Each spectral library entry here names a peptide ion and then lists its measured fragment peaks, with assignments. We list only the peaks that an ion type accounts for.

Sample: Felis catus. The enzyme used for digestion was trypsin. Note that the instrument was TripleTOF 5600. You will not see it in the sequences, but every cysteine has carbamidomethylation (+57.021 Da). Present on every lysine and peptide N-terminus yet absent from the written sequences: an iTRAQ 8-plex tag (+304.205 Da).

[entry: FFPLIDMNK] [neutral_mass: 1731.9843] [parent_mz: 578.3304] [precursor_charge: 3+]
m/z=305.2108, I=14 tag ion
m/z=342.2006, I=2 int. LID
m/z=424.2863, I=17 a1
m/z=439.2517, I=9 int. PLID
m/z=451.3154, I=21 y1
m/z=452.2790, I=74 b1
m/z=548.3302, I=5 y2-NH3
m/z=565.3610, I=22 y2
m/z=571.3519, I=31 a2
m/z=599.3455, I=100 b2
m/z=696.4024, I=3 b3
m/z=781.4907, I=7 a4
m/z=809.4779, I=31 b4
m/z=811.4421, I=5 y4
m/z=924.5117, I=3 y5
m/z=1037.5881, I=9 b6
$$$$
Confidence in the match: 99%

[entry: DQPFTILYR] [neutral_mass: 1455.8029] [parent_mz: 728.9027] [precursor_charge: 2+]
m/z=136.0757, I=4 imm Y
m/z=175.1188, I=13 y1
m/z=305.2089, I=4 tag ion
m/z=321.1555, I=4 y2-NH3
m/z=328.1636, I=4 int. PFT-H2O
m/z=338.1842, I=3 y2
m/z=346.1779, I=3 int. PFT
m/z=420.2357, I=29 b1
m/z=434.2461, I=3 y3-NH3
m/z=451.2727, I=2 y3
m/z=520.2990, I=3 a2
m/z=548.2915, I=12 b2
m/z=564.3562, I=2 y4
m/z=812.4637, I=2 y6
m/z=876.4568, I=2 b5-NH3
m/z=893.4561, I=3 b5
m/z=909.5091, I=11 y7
m/z=1020.5573, I=6 y8-NH3
m/z=1037.5663, I=19 y8
m/z=1119.6354, I=3 b7
m/z=1456.8064, I=100 parent
$$$$
Confidence in the match: 99%

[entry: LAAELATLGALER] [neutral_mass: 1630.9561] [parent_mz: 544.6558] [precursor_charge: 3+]
m/z=102.0563, I=9 imm E
m/z=158.0929, I=12 y1-NH3
m/z=175.1185, I=39 y1
m/z=187.1452, I=15 int. TL-CO
m/z=201.0853, I=8 int. AE
m/z=215.1388, I=14 int. TL
m/z=272.1582, I=9 int. TLG
m/z=287.1382, I=7 y2-NH3
m/z=304.1609, I=9 y2
m/z=390.2956, I=13 a1
m/z=418.2927, I=100 b1
m/z=461.3344, I=7 a2
m/z=488.2857, I=8 y4
m/z=489.3339, I=51 b2
m/z=528.2773, I=10 y5-NH3
m/z=532.3705, I=7 a3
m/z=560.3629, I=43 b3
m/z=658.3996, I=17 y6
m/z=661.4203, I=18 a4
m/z=689.4183, I=64 b4
m/z=759.4408, I=21 y7
m/z=802.4930, I=16 b5
m/z=813.4561, I=8 y8-NH3
m/z=830.4807, I=19 y8
m/z=873.5237, I=7 b6
m/z=956.5759, I=9 b7-H2O
$$$$
Confidence in the match: 99%

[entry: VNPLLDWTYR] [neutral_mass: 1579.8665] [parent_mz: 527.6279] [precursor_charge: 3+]
m/z=136.0729, I=16 imm Y
m/z=159.0882, I=24 imm W
m/z=175.1164, I=18 y1
m/z=183.1470, I=14 int. PL-CO
m/z=211.1441, I=5 int. PL
m/z=302.1099, I=5 int. DW
m/z=321.1541, I=13 y2-NH3
m/z=404.2782, I=39 b1
m/z=422.2010, I=10 y3-NH3
m/z=439.2205, I=6 y3
m/z=490.3224, I=10 a2
m/z=518.3159, I=100 b2
m/z=608.2869, I=5 y4-NH3
m/z=625.3160, I=30 y4
m/z=728.4501, I=5 b4
m/z=740.3386, I=16 y5
m/z=853.4175, I=19 y6
m/z=966.5155, I=6 y7
$$$$
Confidence in the match: 99%